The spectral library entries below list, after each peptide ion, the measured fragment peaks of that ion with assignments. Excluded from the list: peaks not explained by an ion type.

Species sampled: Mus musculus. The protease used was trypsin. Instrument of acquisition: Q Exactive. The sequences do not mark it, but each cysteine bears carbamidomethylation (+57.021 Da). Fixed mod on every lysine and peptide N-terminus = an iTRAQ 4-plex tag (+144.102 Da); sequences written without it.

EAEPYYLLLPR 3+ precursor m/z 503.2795
mz 136.076 | relInt 100 | annotation Y immonium
mz 474.232 | relInt 58 | annotation b3+
mz 175.119 | relInt 58 | annotation y1+
mz 498.339 | relInt 48 | annotation y4+
mz 145.108 | relInt 41 | annotation whole tag
mz 611.423 | relInt 37 | annotation y5+
mz 734.347 | relInt 34 | annotation b5+
mz 571.284 | relInt 23 | annotation b4+
mz 255.145 | relInt 22 | annotation y2-NH3+
mz 774.488 | relInt 21 | annotation y6+
mz 385.255 | relInt 17 | annotation y3+
mz 274.152 | relInt 16 | annotation b1+
mz 272.172 | relInt 16 | annotation y2+
mz 706.354 | relInt 16 | annotation a5+
mz 246.157 | relInt 12 | annotation a1+
P(correct): 99%

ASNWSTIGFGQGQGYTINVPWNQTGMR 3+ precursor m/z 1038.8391
mz 989.462 | relInt 100 | annotation y8+
mz 773.369 | relInt 42 | annotation b6-H2O+
mz 417.221 | relInt 39 | annotation b3+
mz 603.301 | relInt 36 | annotation b4+
mz 575.306 | relInt 31 | annotation a4+
mz 791.380 | relInt 21 | annotation b6+
mz 961.486 | relInt 20 | annotation b8+
mz 1202.573 | relInt 19 | annotation y10+
mz 886.454 | relInt 19 | annotation b7-H2O+
mz 175.119 | relInt 16 | annotation y1+
mz 690.333 | relInt 15 | annotation b5+
mz 672.326 | relInt 15 | annotation b5-H2O+
mz 120.081 | relInt 14 | annotation F immonium
mz 706.332 | relInt 14 | annotation y6+
mz 186.087 | relInt 13 | annotation int(GQ)
mz 136.076 | relInt 13 | annotation Y immonium
mz 243.108 | relInt 12 | annotation int(NQ)
mz 284.139 | relInt 12 | annotation int(PW)
mz 256.144 | relInt 12 | annotation int(PW-CO)
mz 892.409 | relInt 11 | annotation y7+
mz 1088.528 | relInt 11 | annotation y9+
mz 972.437 | relInt 11 | annotation y8-NH3+
mz 398.182 | relInt 10 | annotation int(PWN)
mz 187.144 | relInt 10 | annotation int(TI-CO)
mz 904.466 | relInt 9 | annotation b7+
mz 464.228 | relInt 9 | annotation y4+
mz 145.108 | relInt 8 | annotation whole tag
mz 159.091 | relInt 8 | annotation W immonium
mz 526.241 | relInt 8 | annotation int(PWNQ)
mz 363.181 | relInt 7 | annotation y3+
mz 304.129 | relInt 7 | annotation int(GYT-H2O)
mz 216.145 | relInt 7 | annotation b1+
mz 389.224 | relInt 6 | annotation a3+
mz 1315.654 | relInt 6 | annotation y11+
mz 1416.701 | relInt 6 | annotation y12+
mz 689.299 | relInt 6 | annotation y6-NH3+
mz 228.134 | relInt 6 | annotation int(IN)
mz 592.288 | relInt 6 | annotation y5+
mz 447.199 | relInt 5 | annotation y4-NH3+
mz 205.097 | relInt 5 | annotation int(GF)
mz 329.182 | relInt 5 | annotation int(TIN)
mz 177.102 | relInt 5 | annotation int(GF-CO)
mz 215.139 | relInt 5 | annotation int(TI)
mz 303.178 | relInt 5 | annotation b2+
mz 1080.554 | relInt 4 | annotation a9+
mz 322.138 | relInt 4 | annotation int(GYT)
mz 1108.549 | relInt 4 | annotation b9+
P(correct): 99%

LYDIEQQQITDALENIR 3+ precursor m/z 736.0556
mz 536.284 | relInt 100 | annotation b3+
mz 931.477 | relInt 65 | annotation y8+
mz 778.411 | relInt 61 | annotation b5+
mz 649.368 | relInt 53 | annotation b4+
mz 715.410 | relInt 46 | annotation y6+
mz 1044.571 | relInt 30 | annotation y9+
mz 830.437 | relInt 28 | annotation y7+
mz 175.119 | relInt 26 | annotation y1+
mz 906.466 | relInt 21 | annotation b6+
mz 402.247 | relInt 18 | annotation y3+
mz 145.109 | relInt 16 | annotation whole tag
mz 101.071 | relInt 16 | annotation Q immonium
mz 644.372 | relInt 14 | annotation y5+
mz 531.289 | relInt 14 | annotation y4+
mz 1172.632 | relInt 14 | annotation y10+
mz 102.055 | relInt 10 | annotation E immonium
mz 1034.530 | relInt 10 | annotation b7+
mz 288.119 | relInt 9 | annotation int(TDA)
mz 258.193 | relInt 8 | annotation b1+
mz 888.461 | relInt 8 | annotation b6-H2O+
mz 136.076 | relInt 8 | annotation Y immonium
mz 421.256 | relInt 8 | annotation b2+
mz 288.203 | relInt 7 | annotation y2+
mz 621.375 | relInt 7 | annotation a4+
P(correct): 99%